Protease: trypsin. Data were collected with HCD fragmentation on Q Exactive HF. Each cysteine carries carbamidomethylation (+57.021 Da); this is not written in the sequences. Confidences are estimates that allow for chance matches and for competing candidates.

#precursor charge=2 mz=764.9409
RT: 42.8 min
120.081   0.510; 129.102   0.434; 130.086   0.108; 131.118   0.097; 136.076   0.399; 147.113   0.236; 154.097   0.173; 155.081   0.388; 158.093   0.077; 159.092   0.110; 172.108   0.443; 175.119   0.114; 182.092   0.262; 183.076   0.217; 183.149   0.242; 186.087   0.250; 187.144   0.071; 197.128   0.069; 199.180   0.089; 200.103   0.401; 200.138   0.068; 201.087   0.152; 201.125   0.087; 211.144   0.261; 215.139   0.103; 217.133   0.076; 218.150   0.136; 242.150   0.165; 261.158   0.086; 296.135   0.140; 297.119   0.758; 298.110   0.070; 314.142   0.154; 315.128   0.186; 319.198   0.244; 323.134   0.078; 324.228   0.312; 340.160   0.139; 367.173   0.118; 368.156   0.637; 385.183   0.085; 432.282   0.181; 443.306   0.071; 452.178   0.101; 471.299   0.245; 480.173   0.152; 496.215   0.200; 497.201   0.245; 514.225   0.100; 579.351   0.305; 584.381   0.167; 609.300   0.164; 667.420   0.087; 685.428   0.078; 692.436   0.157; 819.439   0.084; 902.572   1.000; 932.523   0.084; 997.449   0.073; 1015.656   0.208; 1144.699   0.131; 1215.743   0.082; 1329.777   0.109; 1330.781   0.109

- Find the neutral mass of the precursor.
  Neutral mass = 2 × (m/z − 1.00728) = 1527.867 Da.

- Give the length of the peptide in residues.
  Peptide length = 14 residues.

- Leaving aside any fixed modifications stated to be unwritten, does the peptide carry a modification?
  None.

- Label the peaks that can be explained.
  y1 (147.11), y2 (218.15), y3 (319.20), y4 (432.28), y5 (579.35), y6 (692.44), y8 (902.57), y9 (1015.66), y10 (1144.70), y11 (1215.74), y12 (1329.78), b2 (200.10), b4 (385.18), b5 (514.23), y1-H2O (129.10), y1-NH3 (130.09), y2-H2O (200.14), y2-NH3 (201.13), b2-H2O (182.09), b2-NH3 (183.08), b3-H2O (296.14), b3-NH3 (297.12), b4-H2O (367.17), b4-NH3 (368.16), b5-H2O (496.22), b5-NH3 (497.20), b6-H2O (609.30), b8-H2O (819.44), b9-H2O (932.52), a2 (172.11), internal AN-CO (158.09), internal IP-CO (183.15), internal AN (186.09), internal LT-CO (187.14), internal LT-H2O (197.13), internal AE (201.09), internal IP (211.14), internal LT (215.14), internal IF (261.16), internal NAE (315.13), internal IPI (324.23), internal PIIF (471.30), internal PIIFL (584.38), internal PIIFLT (685.43), imm F (120.08), y12+i (1330.78)

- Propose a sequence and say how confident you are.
  QANAEIPIIFLTAK
Confidence: confident

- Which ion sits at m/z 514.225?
  m/z 514.225 is assigned as b5, that is, the first 5 residues (QANAE), charge 1+.